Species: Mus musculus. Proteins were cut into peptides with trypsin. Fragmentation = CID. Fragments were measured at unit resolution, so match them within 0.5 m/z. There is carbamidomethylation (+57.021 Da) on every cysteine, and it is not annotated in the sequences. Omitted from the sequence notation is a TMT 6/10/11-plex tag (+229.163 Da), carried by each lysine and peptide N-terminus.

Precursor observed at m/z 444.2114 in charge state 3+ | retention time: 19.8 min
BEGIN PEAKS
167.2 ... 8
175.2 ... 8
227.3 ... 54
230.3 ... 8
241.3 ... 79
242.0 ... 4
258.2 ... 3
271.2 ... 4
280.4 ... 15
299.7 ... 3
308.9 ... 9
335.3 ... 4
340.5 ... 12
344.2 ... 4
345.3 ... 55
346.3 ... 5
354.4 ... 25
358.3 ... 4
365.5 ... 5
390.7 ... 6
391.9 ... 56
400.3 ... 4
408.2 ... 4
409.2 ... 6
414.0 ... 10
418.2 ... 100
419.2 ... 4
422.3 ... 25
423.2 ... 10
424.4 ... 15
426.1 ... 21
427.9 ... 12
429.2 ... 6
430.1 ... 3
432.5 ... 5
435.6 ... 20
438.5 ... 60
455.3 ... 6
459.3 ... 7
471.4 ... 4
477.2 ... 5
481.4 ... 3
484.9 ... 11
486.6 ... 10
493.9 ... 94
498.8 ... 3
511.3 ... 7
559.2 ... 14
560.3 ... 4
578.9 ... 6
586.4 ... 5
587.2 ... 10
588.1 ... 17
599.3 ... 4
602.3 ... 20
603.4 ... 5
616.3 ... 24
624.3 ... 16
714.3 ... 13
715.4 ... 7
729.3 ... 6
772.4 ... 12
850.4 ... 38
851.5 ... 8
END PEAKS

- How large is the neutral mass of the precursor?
  The m/z less the proton mass (1.00728), all multiplied by 3, is 1329.612 Da.

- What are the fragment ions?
  175.2 is y1 +R; 422.3 is y3 +SC; 559.2 is y4 +H; 280.4 is y4^2; 616.3 is y5 +G; 308.9 is y5^2; 729.3 is y6 +L; 493.9 is y8^2 +PC; 345.3 is b1 +D; 602.3 is b3 +PC; 358.3 is b4^2 +L; 772.4 is b5 +G; 455.3 is b6^2 +H; 498.8 is b7^2 +S; 578.9 is b8^2 +C; 599.3 is y5-NH3; 484.9 is y8-H2O^2; 438.5 is precursor-H2O^3; 560.3 is y4 iso1; 603.4 is b3 iso1

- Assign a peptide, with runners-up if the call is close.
    DPCLGHSCR (prob. 99%)